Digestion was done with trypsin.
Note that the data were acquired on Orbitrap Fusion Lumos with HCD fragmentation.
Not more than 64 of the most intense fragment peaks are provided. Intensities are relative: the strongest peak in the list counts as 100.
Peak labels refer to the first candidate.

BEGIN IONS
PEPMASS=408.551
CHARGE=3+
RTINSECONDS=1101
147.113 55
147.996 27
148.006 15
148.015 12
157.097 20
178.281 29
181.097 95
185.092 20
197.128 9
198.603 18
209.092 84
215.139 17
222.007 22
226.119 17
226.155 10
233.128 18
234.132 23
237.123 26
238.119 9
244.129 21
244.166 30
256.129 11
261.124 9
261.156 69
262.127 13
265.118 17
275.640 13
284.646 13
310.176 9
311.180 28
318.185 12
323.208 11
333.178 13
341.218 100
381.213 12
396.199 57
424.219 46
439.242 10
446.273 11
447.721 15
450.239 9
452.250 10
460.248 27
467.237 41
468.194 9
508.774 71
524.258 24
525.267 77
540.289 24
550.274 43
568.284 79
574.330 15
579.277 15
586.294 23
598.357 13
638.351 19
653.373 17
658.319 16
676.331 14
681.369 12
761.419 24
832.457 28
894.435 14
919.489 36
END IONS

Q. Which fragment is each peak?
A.
y1 147.11
y2 261.16
y3 424.22
y4 525.27
y5 638.35
b5 586.29
y2-NH3 244.13
b3-H2O 396.20
b3-H2O²⁺ 198.60
b4-H2O 467.24
b5-H2O 568.28
b5-H2O²⁺ 284.65
b6-H2O 681.37

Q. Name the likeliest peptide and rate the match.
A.
- EQRATLTYNK | firm, 99%

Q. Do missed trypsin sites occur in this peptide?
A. Yes, 1: after R3.